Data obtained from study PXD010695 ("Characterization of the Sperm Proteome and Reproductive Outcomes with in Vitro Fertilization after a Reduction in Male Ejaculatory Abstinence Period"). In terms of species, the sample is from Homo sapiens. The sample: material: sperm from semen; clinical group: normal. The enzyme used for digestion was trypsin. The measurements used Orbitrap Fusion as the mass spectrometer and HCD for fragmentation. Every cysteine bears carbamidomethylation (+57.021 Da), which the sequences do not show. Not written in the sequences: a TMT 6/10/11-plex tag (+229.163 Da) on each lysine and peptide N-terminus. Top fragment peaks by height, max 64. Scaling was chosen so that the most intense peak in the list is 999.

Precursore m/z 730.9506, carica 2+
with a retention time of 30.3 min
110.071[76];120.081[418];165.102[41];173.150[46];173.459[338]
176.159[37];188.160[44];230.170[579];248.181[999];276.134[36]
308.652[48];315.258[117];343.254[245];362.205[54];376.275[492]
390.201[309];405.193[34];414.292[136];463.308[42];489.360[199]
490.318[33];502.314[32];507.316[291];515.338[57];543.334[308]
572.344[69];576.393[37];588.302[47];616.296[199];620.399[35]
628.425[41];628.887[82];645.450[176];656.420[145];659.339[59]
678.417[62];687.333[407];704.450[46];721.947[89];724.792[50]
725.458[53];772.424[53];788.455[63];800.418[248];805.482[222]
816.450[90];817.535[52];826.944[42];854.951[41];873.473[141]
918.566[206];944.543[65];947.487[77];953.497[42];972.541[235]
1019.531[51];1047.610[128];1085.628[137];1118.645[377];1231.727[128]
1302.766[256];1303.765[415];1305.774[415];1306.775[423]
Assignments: {"tag ion": 230.170, "a1": 315.258, "b1": 343.254, "y1": 376.275, "b2": 414.292, "y2": 489.360, "a3": 515.338, "b3": 543.334, "y4-NH3": 628.425, "y4": 645.450, "b4": 656.420, "parent-H2O^2+": 721.947, "y5-NH3": 788.455, "y5": 805.482, "b5": 816.450, "b6": 873.473, "y6": 918.566, "a7": 944.543, "b7": 972.541, "y7": 1047.610, "b8": 1085.628, "y8": 1118.645}
Shortlist:
1. LAELCGVLK [0.99]
Mods: only the fixed ones; Elemental formula: C60[13C]8H119N13[15N]2O17S; Explained intensity: 40%; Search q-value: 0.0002; Protein: Importin-4 (IPO4, Q8TEX9); Protein positions: 793-801; Protein's organism: Homo sapiens; Observed mass: 1459.887 Da